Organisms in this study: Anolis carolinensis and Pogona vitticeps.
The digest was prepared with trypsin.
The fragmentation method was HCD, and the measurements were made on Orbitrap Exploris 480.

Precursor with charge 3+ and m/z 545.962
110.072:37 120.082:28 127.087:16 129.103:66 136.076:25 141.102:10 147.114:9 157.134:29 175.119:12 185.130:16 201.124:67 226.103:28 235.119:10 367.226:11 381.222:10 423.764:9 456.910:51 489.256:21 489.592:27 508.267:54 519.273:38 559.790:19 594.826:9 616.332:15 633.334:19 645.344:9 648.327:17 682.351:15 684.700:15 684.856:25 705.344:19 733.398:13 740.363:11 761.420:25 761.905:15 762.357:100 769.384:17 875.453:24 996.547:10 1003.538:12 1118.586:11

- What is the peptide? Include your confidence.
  {"LGPHLDKLGGEALC[+57.0215]R": "almost certain, 99%"}

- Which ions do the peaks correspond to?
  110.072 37 imm(H)
120.082 28 ?
127.087 16 ?
129.103 66 ?
136.076 25 ?
141.102 10 ?
147.114 9 ?
157.134 29 ?
175.119 12 y1
185.130 16 ?
201.124 67 ?
226.103 28 ?
235.119 10 ?
367.226 11 ?
381.222 10 b7²⁺
423.764 9 ?
456.910 51 y12³⁺
489.256 21 y13³⁺
489.592 27 y13³⁺ 13C
508.267 54 y14³⁺
519.273 38 y4
559.790 19 y10²⁺
594.826 9 b12²⁺
616.332 15 y11²⁺
633.334 19 b6
645.344 9 ?
648.327 17 ?
682.351 15 ?
684.700 15 ?
684.856 25 y12²⁺
705.344 19 y6
733.398 13 ?
740.363 11 ?
761.420 25 b7
761.905 15 y14²⁺
762.357 100 y7
769.384 17 ?
875.453 24 y8
996.547 10 ?
1003.538 12 y9
1118.586 11 ?